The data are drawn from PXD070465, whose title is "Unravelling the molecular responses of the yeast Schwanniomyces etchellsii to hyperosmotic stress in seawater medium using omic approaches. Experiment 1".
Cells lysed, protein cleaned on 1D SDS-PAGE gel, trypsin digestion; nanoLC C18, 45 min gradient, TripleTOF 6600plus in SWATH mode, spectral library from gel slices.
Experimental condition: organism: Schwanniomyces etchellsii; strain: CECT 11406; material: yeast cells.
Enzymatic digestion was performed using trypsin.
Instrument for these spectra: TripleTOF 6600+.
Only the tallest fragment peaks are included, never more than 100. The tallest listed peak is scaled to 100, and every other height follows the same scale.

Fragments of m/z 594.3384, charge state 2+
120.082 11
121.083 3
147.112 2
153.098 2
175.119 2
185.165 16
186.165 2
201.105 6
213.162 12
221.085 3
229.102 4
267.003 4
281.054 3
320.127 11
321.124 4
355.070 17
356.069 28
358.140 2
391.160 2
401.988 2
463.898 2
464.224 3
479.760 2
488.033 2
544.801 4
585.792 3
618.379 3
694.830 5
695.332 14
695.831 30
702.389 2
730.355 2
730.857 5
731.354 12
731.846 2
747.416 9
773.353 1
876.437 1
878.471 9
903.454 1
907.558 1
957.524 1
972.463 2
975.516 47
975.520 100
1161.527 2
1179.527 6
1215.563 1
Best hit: VLPMETVLASK
Match probability: 99%
Other possibilities: none
Modifications: none
Elemental formula: C53H94N12O16S
Monoisotopic mass: 1186.6631 Da
Error: -0.8 ppm
Bonds covered: 6 of 10
Measured neutral mass: 1186.662 Da
Fragment ions: y1 = 147.11 | a2 = 185.17 | b2 = 213.16 | internal-PME = 358.14 | y10(2+) = 544.80 | y6 = 618.38 | y7 = 747.42 | y8 = 878.47 | y9 = 975.52